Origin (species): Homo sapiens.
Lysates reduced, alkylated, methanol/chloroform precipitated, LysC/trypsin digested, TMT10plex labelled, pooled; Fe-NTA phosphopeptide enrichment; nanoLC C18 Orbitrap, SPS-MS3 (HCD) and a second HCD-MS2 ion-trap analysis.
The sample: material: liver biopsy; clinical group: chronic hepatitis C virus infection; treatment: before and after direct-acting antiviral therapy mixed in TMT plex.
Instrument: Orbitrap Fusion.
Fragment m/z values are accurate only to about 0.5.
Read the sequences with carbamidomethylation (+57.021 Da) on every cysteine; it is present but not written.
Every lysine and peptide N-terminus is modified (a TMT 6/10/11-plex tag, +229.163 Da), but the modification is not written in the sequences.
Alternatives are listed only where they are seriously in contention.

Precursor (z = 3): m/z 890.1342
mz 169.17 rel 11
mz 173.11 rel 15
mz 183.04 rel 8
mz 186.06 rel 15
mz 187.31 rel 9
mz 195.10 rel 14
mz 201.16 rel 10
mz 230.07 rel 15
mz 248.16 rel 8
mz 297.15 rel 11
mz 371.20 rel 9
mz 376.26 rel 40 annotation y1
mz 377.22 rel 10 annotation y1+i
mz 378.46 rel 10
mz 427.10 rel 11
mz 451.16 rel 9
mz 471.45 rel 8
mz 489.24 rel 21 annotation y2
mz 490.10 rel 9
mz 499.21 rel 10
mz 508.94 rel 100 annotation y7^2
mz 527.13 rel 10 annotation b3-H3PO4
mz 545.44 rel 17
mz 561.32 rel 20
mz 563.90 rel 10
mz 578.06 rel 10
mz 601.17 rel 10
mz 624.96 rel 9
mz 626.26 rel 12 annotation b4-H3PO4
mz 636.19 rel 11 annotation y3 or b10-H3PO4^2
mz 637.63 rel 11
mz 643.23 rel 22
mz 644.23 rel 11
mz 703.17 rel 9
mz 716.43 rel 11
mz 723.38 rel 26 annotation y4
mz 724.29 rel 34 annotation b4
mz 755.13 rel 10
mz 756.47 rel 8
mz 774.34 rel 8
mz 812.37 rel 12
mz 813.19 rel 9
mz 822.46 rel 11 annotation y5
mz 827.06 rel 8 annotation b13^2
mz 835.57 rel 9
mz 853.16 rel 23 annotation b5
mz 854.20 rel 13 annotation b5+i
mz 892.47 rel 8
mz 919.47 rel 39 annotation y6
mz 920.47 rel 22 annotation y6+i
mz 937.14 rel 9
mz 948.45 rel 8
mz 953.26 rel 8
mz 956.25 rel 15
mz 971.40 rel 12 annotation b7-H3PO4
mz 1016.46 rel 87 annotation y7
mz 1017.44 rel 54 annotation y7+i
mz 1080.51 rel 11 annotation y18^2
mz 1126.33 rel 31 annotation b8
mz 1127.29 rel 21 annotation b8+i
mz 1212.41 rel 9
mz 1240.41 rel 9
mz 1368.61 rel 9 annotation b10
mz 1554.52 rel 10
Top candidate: S(+79.97)LDVETDGLEANVPPVSFLK, probability 98%
Modified residues: phosphorylation on S1
Molecular formula: C111[13C]8H193N24[15N]2O40P
Monoisotopic mass: 2667.3814 Da
Precursor error: -0.2 ppm
Cleavages seen: 11 of 19
Protein match: Phosphatidylcholine translocator ABCB4 (ABCB4, P21439)
Position in protein: 680-699
Taxon: Homo sapiens
Neutral mass: 2667.381 Da
Order not fixed by the main ion series: S1-L2, D3-V4, T6-G8, L9-E10, A11-V13, S17-F18